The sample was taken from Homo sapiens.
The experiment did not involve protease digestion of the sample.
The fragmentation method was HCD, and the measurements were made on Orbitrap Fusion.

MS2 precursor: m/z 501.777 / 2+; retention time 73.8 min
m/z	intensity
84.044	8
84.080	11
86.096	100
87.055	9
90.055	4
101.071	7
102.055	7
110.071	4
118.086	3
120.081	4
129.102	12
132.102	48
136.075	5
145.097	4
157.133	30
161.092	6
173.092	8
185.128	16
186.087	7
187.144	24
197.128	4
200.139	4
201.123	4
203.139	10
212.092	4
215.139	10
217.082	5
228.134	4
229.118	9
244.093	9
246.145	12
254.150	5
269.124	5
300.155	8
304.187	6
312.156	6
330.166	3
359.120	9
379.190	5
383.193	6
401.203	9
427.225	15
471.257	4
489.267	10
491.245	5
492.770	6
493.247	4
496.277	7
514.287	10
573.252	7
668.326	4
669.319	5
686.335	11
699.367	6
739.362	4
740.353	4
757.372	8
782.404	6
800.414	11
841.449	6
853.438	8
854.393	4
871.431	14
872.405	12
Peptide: ALDTLGQTAL
Certainty: confident, 99%
Modifications: none | Chemical formula: C43H75N11O16 | Theoretical neutral mass: 1001.5393 Da | Share of listed intensity explained: 64%
Fragment assignments: y1 (132.102); y2 (203.139); y3 (304.187); y5 (489.267); b2 (185.128); b3 (300.155); b4 (401.203); b5 (514.287); b7 (699.367); b8 (800.414); y5-H2O (471.257); b4-H2O (383.193); b5-H2O (496.277); b8-H2O (782.404); b9-H2O (853.438); a2 (157.133); parent-H2O++ (492.770); int(TA-CO) (145.097); int(TA) (173.092); int(GQ) (186.087); int(TL-CO) (187.144); int(TL-H2O) (197.128); int(LD-CO) (201.123); int(TL) (215.139); int(DT) (217.082); int(LD) (229.118); int(LDT-H2O) (312.156); int(LDT) (330.166); immonium Q-NH3 (84.044); immonium L/I (86.096); immonium Q (101.071)